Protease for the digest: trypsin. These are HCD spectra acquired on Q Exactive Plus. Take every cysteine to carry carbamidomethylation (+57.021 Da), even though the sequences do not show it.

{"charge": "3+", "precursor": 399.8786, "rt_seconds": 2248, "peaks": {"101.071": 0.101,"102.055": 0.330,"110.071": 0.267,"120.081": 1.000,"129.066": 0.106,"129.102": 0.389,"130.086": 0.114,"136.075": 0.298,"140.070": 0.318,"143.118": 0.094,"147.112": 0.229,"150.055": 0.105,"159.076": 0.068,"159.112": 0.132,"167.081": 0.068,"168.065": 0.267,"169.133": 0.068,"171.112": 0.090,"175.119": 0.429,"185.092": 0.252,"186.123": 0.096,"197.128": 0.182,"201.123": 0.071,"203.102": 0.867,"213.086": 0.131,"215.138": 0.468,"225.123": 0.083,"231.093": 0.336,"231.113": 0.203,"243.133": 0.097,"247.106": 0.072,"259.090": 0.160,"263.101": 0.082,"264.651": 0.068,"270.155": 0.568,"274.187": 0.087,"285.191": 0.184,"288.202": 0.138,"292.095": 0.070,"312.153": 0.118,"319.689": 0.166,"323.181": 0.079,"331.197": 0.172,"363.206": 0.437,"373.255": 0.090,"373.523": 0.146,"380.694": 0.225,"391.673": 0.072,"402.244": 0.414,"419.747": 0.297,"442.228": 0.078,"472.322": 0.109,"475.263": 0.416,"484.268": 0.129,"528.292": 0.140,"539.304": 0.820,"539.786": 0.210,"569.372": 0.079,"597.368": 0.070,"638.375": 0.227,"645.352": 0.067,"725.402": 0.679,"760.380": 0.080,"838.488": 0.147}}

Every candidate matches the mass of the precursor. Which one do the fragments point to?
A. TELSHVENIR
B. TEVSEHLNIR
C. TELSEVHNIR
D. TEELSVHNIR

Answer D: TEELSVHNIR.

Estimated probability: 0.99
What each peak is: 102.055 (immonium E), 110.071 (immonium H), 175.119 (y(1)+), 201.123 (int. LS), 203.102 (a(2)+), 213.086 (b(2)-H2O+), 215.138 (int. EL-CO), 225.123 (int. EL-H2O), 243.133 (int. EL), 259.090 (int. EE), 270.155 (y(4)++), 288.202 (y(2)+), 319.689 (y(5)++), 323.181 (y(8)+++), 363.206 (y(6)++), 402.244 (y(3)+), 419.747 (y(7)++), 475.263 (y(8)-H2O++), 484.268 (y(8)++), 539.304 (y(4)+), 539.786 (y(9)-H2O++), 638.375 (y(5)+), 725.402 (y(6)+), 838.488 (y(7)+)